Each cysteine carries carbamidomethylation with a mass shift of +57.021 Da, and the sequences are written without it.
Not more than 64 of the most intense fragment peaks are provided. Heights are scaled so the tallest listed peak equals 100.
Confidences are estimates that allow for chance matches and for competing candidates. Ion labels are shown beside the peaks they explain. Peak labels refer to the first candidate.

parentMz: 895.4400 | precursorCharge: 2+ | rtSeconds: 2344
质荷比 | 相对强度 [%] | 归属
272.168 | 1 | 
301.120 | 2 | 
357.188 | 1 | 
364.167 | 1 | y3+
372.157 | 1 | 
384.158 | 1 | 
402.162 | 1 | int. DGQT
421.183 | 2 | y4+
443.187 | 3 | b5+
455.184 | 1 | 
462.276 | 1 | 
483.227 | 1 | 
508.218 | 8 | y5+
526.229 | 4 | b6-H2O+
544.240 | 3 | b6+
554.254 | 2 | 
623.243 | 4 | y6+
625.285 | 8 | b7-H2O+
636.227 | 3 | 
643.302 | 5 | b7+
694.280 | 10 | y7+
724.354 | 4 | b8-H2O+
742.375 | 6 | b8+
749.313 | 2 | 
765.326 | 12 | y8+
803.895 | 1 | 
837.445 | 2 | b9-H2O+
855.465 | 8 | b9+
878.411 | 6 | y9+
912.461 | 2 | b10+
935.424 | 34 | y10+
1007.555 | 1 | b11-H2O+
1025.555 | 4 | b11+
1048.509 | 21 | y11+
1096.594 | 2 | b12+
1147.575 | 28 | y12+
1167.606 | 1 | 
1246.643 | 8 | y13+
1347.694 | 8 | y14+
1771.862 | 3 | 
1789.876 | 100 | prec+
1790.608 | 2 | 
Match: AADGQTVVIGLAADSGCGK (confident)
Mods: only the fixed ones; Formula: C73H124N22O28S; Monoisotopic mass: 1788.8676 Da; Precursor mass error: -1.2 ppm; Residues the ladder does not order: A1-Q5, C17-K19

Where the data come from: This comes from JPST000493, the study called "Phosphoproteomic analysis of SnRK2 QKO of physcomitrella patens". Protein digestion was performed with trypsin. What were the spectra measured on? TripleTOF 5600.